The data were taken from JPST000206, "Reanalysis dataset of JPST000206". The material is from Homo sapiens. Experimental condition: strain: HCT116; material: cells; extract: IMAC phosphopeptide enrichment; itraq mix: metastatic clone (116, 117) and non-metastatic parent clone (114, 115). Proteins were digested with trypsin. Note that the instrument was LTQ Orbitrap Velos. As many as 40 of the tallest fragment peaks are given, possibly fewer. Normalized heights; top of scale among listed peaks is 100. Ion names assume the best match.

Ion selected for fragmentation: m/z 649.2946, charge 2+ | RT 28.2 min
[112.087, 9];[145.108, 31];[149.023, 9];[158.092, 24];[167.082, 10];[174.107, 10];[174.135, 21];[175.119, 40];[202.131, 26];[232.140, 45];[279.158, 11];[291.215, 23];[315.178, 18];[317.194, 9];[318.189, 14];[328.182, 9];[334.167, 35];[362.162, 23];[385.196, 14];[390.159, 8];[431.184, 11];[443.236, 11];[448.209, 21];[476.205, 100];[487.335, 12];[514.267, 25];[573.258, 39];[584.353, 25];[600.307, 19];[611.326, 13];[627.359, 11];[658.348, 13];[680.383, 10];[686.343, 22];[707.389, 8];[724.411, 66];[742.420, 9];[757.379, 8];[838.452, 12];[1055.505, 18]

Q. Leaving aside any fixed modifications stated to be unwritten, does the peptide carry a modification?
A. Yep: an iTRAQ 4-plex tag on the N-terminus, carbamidomethylation on C2 and phosphorylation on T8.

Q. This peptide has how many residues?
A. The peptide has 10 residues.

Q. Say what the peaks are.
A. {"175.119": "y1", "232.140": "y2", "202.131": "b1", "362.162": "b2", "476.205": "b3", "573.258": "b4", "686.343": "b5", "757.379": "b6", "158.092": "y1-NH3", "315.178": "y3-H3PO4", "443.236": "y4-H3PO4", "627.359": "y6-H3PO4", "724.411": "y7-H3PO4", "838.452": "y8-H3PO4", "174.135": "a1", "334.167": "a2", "448.209": "a3", "658.348": "a5", "600.307": "prec-H3PO4++", "112.087": "imm. R-NH3", "145.108": "intact tag"}

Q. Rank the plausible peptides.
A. [iTRAQ4plex]-GC[Carbamidomethyl]NPLAQT[Phospho]GR
P(correct): 99%

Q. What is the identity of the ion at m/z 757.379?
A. What appears at m/z 757.379 is b6, namely the first 6 residues (GCNPLA), charge 1+.

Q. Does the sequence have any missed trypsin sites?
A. Missed sites: 0.

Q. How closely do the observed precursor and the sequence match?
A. Calculated m/z 649.2957 implies an error of -1.6 ppm.